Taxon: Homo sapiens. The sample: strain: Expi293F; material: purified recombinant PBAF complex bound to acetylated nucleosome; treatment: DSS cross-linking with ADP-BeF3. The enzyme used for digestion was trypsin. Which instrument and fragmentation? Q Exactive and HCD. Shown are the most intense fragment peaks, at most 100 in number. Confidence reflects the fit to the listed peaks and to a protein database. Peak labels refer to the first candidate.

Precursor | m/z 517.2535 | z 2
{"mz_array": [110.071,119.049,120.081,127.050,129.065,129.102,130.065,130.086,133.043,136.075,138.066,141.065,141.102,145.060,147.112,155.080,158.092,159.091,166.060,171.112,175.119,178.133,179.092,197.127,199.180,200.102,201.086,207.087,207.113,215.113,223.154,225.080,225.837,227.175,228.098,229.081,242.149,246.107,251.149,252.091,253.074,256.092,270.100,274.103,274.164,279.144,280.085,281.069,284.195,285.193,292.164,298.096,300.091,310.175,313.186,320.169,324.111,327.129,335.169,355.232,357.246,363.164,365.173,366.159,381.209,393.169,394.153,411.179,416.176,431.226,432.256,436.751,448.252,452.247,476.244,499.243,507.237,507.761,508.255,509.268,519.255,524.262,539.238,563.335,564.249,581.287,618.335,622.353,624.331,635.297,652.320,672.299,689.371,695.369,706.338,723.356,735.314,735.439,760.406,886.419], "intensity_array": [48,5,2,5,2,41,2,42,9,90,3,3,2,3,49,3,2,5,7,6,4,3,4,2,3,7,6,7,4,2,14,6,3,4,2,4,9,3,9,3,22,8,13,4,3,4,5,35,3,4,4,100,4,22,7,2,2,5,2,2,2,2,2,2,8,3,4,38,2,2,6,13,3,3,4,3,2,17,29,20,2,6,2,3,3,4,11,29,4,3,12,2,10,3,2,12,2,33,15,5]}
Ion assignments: 175.12 = y1; 432.26 = y4; 618.34 = y5; 689.37 = y6; 760.41 = y7; 274.10 = b2; 416.18 = b4; 158.09 = y1-NH3; 215.11 = y2-NH3; 256.09 = b2-H2O; 327.13 = b3-H2O; 145.06 = a1; 246.11 = a2; 508.26 = parent-H2O++; 159.09 = immonium W
Call: [+57.0215]-DTAAWTVGR
Match probability: 0.30
Not ruled out: D[+57.0215]TAAWTVGR (0.05)
The doubt is over which residue is modified.
Measured neutral mass: 1032.492 Da